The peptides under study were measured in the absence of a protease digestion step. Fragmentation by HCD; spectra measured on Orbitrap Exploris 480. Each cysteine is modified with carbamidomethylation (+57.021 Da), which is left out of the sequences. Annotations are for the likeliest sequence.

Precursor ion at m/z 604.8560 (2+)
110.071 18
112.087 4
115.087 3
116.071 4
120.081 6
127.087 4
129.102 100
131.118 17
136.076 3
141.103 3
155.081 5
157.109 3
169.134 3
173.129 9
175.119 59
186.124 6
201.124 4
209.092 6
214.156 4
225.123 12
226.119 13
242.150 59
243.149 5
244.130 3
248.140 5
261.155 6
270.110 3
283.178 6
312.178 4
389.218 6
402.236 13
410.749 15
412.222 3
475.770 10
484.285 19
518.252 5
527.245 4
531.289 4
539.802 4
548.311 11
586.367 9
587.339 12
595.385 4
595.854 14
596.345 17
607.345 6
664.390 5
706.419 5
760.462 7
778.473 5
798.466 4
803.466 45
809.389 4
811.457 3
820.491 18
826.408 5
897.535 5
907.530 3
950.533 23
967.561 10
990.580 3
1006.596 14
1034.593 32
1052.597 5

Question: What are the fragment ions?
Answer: 110.071 imm(H), 112.087 imm(R-17), 120.081 imm(F), 157.109 y1-18, 175.119 y1, 214.156 a2, 225.123 b2-17, 242.150 b2, 312.178 y2, 389.218 b3, 402.236 y7-17^2, 410.749 y7^2, 475.770 y8-17^2, 484.285 y8^2, 539.802 y9-17^2, 548.311 y9^2, 595.854 parent-18^2, 596.345 parent-17^2, 607.345 y5-17, 706.419 y6-17, 798.466 b7, 803.466 y7-17, 820.491 y7, 897.535 b8, 950.533 y8-17, 967.561 y8, 1006.596 a9, 1034.593 b9

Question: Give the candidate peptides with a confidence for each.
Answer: LQFPVGRVHR [secure]

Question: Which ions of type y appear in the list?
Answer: y1, y2, y7, y8 and y9.

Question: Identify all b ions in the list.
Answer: b2, b3, b7, b8 and b9.